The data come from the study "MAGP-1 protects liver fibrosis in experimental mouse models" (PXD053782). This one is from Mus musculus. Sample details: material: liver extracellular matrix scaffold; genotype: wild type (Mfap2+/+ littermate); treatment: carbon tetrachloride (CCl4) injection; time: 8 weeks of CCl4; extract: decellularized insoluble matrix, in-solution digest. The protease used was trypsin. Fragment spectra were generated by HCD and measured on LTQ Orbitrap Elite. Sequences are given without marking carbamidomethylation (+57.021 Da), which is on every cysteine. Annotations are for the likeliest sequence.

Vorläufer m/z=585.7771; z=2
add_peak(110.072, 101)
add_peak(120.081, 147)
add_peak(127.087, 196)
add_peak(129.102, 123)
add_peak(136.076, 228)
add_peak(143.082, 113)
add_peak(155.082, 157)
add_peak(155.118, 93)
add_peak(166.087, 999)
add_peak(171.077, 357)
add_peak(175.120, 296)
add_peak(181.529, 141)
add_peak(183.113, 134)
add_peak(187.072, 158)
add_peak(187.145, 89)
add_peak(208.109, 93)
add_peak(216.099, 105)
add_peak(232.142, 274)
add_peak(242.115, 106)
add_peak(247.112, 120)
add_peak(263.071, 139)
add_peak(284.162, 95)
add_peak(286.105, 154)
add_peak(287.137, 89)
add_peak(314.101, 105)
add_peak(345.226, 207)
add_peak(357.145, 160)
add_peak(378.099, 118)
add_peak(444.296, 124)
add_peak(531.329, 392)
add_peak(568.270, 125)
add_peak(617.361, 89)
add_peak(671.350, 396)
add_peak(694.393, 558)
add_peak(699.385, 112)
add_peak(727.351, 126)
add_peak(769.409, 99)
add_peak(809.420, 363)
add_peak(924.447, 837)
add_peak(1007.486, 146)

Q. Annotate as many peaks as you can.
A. y1 at 175.120, y2 at 232.142, y3 at 345.226, y4 at 444.296, y5 at 531.329, y6 at 694.393, y7 at 809.420, y8 at 924.447, b2 at 247.112, y9-64 at 1007.486, b2-64 at 183.113, internal-M[Oxidation]D at 263.071, internal-M[Oxidation]DD at 378.099, immonium Y at 136.076

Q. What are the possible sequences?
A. VM[Oxidation]DDYSVIGR
Assignment confidence: confident

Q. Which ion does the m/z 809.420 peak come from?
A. The peak at m/z 809.420 belongs to y7, i.e. the last 7 residues (DYSVIGR), charge 1+.